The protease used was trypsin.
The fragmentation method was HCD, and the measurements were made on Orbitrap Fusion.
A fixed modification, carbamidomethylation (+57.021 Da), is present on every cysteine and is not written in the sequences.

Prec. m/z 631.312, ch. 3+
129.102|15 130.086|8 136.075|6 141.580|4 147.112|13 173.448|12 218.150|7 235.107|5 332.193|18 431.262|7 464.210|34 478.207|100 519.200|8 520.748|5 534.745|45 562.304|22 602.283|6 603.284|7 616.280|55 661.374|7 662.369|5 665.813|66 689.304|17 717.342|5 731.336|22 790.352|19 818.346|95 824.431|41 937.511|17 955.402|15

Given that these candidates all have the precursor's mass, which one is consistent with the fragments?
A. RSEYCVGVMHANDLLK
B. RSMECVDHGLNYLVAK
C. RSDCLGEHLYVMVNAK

Result: C, RSDCLGEHLYVMVNAK. Compare the matched b and y ions: 1 for A, 2 for B and 17 for C.

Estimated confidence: confident, 99%
Ions assigned: y1 at 147.11, y2 at 218.15, y3 at 332.19, y4 at 431.26, y5 at 562.30, y6 at 661.37, y7 at 824.43, y8 at 937.51, b4 at 519.20, b6 at 689.30, b7 at 818.35, b8 at 955.40, b8++ at 478.21, b9++ at 534.75, b10++ at 616.28, b11++ at 665.81, b12++ at 731.34, y1-H2O at 129.10, y1-NH3 at 130.09, a7 at 790.35, Y immonium at 136.08